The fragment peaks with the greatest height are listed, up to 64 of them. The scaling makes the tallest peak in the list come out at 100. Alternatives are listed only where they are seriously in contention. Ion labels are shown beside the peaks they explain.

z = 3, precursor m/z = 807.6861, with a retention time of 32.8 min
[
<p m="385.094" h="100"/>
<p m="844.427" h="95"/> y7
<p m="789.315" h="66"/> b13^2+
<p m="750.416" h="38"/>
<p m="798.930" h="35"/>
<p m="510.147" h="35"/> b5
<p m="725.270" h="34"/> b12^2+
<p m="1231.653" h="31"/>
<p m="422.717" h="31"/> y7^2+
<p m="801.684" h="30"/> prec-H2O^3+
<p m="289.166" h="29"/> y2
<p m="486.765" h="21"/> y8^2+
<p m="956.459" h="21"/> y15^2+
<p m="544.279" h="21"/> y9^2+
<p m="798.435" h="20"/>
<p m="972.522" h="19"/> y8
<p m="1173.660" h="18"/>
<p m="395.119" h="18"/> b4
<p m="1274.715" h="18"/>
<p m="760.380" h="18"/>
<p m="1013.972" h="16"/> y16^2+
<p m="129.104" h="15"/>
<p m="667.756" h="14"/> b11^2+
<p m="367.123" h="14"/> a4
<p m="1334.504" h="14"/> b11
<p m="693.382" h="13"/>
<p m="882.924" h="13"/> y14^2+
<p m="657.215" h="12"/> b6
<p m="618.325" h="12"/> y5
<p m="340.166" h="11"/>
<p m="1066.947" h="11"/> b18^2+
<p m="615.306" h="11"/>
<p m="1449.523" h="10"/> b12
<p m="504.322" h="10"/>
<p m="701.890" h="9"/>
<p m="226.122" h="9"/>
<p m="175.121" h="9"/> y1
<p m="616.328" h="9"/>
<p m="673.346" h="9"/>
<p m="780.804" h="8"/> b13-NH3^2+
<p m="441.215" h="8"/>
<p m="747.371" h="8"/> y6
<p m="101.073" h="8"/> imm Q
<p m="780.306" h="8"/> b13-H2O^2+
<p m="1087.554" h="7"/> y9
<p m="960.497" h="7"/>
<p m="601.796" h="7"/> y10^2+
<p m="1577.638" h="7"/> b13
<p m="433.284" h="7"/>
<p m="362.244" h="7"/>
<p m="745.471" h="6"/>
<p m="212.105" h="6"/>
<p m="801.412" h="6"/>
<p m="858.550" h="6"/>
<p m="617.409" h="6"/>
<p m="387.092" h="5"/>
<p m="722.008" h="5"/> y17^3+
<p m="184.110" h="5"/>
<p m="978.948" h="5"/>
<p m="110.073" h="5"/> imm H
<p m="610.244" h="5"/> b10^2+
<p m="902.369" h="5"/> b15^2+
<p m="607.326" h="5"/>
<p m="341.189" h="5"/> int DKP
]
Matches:
#1 C(+39.99)GGHDFYQRDDDKPETVENR - 70%
#2 another sequence or form - 30%

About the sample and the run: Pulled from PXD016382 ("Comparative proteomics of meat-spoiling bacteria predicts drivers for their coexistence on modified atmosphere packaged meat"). Experimental condition: material: bacterial cells; medium: meat simulation medium; time: exponential growth phase. Enzyme: trypsin. Measured on Q Exactive HF-X (HCD).